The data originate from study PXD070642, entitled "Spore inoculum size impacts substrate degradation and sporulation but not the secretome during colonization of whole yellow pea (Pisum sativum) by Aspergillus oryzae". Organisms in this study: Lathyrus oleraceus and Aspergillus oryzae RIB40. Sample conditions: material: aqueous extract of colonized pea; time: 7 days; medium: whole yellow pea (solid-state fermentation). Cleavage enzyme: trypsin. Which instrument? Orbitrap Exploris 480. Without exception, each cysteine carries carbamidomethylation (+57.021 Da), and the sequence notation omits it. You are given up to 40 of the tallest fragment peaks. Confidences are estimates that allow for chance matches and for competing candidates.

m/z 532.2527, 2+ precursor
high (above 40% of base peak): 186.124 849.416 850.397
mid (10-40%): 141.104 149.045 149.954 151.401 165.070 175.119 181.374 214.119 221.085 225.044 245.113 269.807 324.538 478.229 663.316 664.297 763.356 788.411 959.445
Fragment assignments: y1 (175.119); a2 (186.124); b2 (214.119); y4 (478.229); y6 (664.297); y7 (763.356); y8 (850.397)
Possible peptides:
1. NVSVAN[Deamidated]STDR (strong, 95%)
Calculated mass: 1062.4942 Da | Precursor error: -3.1 ppm | Intensity explained: 45% | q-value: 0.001 | From protein: inorganic diphosphatase (AO090005001437, Q2UQ06) | Location: 150-159 | Protein's organism: Aspergillus oryzae | Neutral mass: 1062.491 Da